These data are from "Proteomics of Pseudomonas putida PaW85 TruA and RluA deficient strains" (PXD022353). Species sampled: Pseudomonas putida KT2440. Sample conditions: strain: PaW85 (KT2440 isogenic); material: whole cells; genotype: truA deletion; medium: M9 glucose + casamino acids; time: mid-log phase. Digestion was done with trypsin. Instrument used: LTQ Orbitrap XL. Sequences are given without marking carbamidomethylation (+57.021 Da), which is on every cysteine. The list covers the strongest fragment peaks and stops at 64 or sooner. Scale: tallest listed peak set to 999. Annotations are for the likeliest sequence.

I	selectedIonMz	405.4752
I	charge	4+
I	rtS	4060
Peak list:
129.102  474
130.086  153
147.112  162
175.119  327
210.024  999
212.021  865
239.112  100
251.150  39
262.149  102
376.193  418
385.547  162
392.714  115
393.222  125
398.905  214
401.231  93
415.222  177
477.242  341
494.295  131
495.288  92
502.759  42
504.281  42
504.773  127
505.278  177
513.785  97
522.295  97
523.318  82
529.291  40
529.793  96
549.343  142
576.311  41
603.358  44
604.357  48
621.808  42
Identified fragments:
mz,ion
175.119,y(1)
262.149,y(2)
376.193,y(3)
401.231,int. RPF
415.222,b(6)++
477.242,y(4)
513.785,b(8)-NH3++
522.295,b(8)++
576.311,y(5)
Shortlist:
* KRPFYHLTVTNSR: 0.99
Calculated monoisotopic mass: 1617.8740 Da
Explained intensity: 27%
Bond coverage: 6 of 12
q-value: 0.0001
From protein: Small ribosomal subunit protein bS16 (rpsP, Q88MV6)
Position in protein: 13-25
Organism: Pseudomonas putida
Observed mass: 1617.872 Da